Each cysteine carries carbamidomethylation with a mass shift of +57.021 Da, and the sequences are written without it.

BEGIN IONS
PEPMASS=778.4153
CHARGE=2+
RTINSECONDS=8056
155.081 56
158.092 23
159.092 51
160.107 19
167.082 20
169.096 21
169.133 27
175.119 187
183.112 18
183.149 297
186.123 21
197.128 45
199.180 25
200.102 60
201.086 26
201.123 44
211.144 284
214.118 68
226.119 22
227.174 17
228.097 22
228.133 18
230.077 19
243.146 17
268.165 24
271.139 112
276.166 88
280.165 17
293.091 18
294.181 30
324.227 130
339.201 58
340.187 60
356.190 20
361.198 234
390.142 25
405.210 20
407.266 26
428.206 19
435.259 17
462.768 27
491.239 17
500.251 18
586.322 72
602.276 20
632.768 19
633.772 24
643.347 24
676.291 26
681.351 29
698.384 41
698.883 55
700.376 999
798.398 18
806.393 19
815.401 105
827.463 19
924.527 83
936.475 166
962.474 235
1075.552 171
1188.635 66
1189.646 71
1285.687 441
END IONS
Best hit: AAQPLLFDPLEWR
Match probability: 0.99
Mods: none
Monoisotopic mass: 1554.8195 Da
Precursor error: -2.2 ppm
Bond coverage: 8 of 12
Residues whose order the peaks leave open: A1-Q3, P9-E11
Peaks accounted for: 158.09 y1-NH3, 159.09 imm W, 175.12 y1, 183.15 internal-PL-CO, 199.18 internal-LL-CO, 200.10 internal-AQ, 211.14 internal-PL, 226.12 internal-QP, 227.17 internal-LL, 243.15 a3, 271.14 b3, 324.23 internal-PLL, 339.20 internal-QPL, 340.19 internal-PLE, 361.20 y2, 586.32 internal-PLLFD, 643.35 y10++, 700.38 y5, 815.40 y6, 936.48 b9-NH3, 962.47 y7, 1075.55 y8, 1188.64 y9, 1189.65 y9 13C, 1285.69 y10

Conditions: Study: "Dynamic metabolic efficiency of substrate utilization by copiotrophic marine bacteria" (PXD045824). Organisms in this study: Alteromonas macleodii and Ruegeria pomeroyi DSS-3. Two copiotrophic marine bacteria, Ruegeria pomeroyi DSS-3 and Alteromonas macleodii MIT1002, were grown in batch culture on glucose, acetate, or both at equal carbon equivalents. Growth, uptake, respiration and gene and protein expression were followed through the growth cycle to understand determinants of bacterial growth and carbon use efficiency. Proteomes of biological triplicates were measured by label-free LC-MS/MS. Recorded for this sample: strain: DSS-3; material: cells; medium: acetate. The protease used was trypsin. The experiment used Orbitrap Fusion as its mass spectrometer.